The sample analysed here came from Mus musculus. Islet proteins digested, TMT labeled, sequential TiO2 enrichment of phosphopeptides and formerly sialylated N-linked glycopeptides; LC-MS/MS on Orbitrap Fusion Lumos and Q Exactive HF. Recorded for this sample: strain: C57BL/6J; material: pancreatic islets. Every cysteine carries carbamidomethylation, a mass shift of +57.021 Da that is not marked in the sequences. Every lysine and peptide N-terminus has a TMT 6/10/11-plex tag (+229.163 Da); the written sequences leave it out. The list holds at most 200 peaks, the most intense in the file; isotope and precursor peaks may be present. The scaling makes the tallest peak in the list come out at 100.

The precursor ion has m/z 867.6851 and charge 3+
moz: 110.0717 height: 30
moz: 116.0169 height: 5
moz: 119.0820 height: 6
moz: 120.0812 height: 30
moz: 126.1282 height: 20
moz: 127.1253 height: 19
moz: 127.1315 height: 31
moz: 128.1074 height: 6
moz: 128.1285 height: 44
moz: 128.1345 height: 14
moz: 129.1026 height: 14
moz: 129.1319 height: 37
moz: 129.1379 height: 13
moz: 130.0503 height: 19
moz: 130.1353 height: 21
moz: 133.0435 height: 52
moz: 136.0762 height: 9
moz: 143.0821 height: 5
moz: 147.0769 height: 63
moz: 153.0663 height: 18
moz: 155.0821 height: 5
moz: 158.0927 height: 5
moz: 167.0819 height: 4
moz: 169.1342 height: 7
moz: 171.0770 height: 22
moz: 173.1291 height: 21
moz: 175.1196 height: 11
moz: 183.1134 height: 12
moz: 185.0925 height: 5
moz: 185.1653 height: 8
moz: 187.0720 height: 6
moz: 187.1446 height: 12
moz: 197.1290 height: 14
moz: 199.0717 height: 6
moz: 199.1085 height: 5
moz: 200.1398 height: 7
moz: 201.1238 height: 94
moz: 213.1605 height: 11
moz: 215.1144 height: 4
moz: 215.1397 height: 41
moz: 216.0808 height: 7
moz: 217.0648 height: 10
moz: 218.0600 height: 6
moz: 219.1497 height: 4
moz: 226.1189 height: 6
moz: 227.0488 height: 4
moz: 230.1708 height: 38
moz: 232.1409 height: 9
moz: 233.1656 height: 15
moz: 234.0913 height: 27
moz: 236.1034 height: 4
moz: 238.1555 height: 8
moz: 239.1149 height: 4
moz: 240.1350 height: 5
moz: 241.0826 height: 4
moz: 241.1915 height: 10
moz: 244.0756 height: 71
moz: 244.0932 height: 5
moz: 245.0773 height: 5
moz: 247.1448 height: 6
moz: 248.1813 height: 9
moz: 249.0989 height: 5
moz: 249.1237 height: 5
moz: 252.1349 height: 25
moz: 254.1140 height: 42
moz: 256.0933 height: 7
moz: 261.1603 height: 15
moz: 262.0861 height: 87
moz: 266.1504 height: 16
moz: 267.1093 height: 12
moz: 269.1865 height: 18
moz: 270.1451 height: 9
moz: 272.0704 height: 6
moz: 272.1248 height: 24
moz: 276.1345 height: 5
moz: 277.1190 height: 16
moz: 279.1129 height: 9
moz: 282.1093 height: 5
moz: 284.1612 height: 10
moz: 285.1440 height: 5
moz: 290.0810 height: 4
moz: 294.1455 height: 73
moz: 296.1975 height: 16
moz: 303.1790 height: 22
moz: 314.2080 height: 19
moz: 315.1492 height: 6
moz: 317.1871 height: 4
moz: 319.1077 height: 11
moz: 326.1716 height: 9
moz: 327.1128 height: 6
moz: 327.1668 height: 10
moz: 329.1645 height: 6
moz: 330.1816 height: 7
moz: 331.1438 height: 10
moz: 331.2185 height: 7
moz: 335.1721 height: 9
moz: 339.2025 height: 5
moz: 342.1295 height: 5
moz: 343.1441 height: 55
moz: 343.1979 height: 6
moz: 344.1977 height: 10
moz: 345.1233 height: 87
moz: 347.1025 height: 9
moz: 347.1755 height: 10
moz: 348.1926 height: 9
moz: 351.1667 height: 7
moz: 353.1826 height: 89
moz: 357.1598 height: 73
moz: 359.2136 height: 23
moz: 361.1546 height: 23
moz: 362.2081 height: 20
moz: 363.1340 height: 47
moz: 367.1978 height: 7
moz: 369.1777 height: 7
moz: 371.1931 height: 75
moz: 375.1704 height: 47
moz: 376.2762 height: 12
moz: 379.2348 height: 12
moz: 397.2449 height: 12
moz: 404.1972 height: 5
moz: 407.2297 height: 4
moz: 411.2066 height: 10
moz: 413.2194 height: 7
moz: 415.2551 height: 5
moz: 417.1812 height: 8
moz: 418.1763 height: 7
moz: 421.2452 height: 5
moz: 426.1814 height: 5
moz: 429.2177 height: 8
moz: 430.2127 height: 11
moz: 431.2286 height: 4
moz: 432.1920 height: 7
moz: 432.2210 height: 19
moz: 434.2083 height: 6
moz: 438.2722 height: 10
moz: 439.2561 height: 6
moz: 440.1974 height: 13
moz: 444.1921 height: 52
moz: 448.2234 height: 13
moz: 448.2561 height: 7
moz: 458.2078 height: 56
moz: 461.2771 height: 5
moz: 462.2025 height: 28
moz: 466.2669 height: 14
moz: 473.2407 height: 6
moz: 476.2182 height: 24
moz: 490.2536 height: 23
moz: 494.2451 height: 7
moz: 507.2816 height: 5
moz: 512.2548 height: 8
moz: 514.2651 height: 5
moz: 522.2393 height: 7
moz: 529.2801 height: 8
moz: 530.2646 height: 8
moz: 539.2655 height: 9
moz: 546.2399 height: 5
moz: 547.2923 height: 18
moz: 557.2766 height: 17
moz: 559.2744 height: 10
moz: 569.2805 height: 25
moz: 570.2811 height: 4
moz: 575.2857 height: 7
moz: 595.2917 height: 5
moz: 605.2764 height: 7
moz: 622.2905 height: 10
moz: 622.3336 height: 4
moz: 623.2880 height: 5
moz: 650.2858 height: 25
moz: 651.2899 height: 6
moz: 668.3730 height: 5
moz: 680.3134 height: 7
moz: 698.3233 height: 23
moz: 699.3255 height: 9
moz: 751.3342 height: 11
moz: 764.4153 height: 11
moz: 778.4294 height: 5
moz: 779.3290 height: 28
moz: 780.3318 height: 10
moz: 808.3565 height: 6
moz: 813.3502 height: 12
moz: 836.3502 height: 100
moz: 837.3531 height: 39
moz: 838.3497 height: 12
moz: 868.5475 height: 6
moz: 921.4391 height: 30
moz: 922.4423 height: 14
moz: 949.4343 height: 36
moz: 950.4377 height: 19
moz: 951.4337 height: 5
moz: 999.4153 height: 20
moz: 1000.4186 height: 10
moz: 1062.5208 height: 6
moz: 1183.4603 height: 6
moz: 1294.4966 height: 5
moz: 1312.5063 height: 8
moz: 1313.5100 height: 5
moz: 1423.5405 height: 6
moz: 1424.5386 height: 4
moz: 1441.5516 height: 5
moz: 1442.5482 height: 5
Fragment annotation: 175.1196 y1 +R, 232.1409 y2 +G, 303.1790 y3 +A, 432.2210 y4 +E, 569.2805 y5 +H, 285.1440 y5++, 698.3233 y6 +E, 813.3502 y7 +D, 999.4153 y9 +GE, 359.2136 b1 +E, 490.2536 b2 +M, 650.2858 b3 +C, 779.3290 b4 +E, 836.3502 b5 +G, 949.4343 b6 +L, 1062.5208 b7 +L, 158.0927 y1-NH3, 215.1144 y2-NH3, 680.3134 y6-H2O, 1183.4603 y11-H3PO4, 1312.5063 y12-H3PO4, 1441.5516 y13-H3PO4, 331.2185 a1, 622.2905 a3, 751.3342 a4, 808.3565 a5, 921.4391 a6, 110.0717 imm. H, 133.0435 imm. C(cam), 230.1708 whole tag, 126.1282 reporter, 127.1253 reporter, 127.1315 reporter, 128.1285 reporter, 128.1345 reporter, 129.1319 reporter, 129.1379 reporter, 130.1353 reporter, 570.2811 y5 13C, 623.2880 a3 13C, 651.2899 b3 13C, 699.3255 y6 13C, 780.3318 b4 13C, 837.3531 b5 13C, 838.3497 b5 13C2, 922.4423 a6 13C, 950.4377 b6 13C, 951.4337 b6 13C2, 1000.4186 y9 13C, 1313.5100 y12-H3PO4 13C, 1442.5482 y13-H3PO4 13C
Possible peptides:
  EMCEGLLEES[Phospho]DGEDEHEAGR 99%
Modifications: phosphorylation on S10
Precursor error: +3.4 ppm
Intensity explained: 29%
Protein: Ribosome biogenesis protein NOP53 (Nop53, Q8BK35)
Neutral mass: 2600.033 Da
Residues the ladder does not order: E8-D11, G12-E13